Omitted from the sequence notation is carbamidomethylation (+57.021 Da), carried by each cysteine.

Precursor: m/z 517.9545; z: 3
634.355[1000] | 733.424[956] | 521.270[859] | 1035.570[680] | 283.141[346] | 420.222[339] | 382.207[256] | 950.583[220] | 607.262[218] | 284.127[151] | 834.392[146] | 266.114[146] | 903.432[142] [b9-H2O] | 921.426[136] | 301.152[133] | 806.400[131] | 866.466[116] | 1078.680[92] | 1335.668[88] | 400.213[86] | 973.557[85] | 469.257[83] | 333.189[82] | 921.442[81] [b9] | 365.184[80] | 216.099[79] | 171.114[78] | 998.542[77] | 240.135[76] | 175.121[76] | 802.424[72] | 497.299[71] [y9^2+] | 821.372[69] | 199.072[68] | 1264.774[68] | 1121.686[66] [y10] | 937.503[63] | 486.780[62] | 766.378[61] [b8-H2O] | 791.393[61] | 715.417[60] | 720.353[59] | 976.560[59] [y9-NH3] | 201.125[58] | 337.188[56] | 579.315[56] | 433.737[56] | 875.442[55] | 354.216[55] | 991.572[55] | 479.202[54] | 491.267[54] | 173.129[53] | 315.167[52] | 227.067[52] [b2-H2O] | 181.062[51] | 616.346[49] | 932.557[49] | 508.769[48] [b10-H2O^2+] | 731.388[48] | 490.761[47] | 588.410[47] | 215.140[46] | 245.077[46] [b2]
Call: EDSVKPGAHLTVK[Carbamyl]K
Match confidence: 30%

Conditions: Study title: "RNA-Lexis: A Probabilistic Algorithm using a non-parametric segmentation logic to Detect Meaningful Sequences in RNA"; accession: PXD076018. The material is from Homo sapiens. Digestion: trypsin. Spectra were acquired on Orbitrap Exploris 480. Charge deconvolution was applied to those fragments whose charge was readable.